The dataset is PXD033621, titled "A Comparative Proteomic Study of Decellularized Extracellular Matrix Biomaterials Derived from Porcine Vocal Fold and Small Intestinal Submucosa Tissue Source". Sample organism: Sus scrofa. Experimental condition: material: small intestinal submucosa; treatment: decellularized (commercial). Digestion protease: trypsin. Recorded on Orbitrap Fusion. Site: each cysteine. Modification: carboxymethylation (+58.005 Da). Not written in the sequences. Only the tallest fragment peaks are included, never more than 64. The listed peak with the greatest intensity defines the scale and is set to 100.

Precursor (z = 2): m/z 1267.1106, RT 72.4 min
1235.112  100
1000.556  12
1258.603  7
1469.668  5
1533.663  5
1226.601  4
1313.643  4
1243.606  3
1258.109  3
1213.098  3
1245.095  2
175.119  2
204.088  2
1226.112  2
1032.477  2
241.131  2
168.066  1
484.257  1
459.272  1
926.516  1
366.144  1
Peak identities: y(1) = 175.12, y(4) = 459.27, y(9) = 1000.56, b(4) = 484.26, b(12) = 1533.66, b(2)-NH3 = 241.13, b(12)-CH4SO = 1469.67, prec-CH4SO^2+ = 1235.11, prec-H2O^2+ = 1258.11, prec-NH3^2+ = 1258.60
Putative peptide: TRPEFYLNSYM(+15.99)DQQSVVNAVR
Confidence in the match: 60%
Next best: none close
Observed mass: 2532.207 Da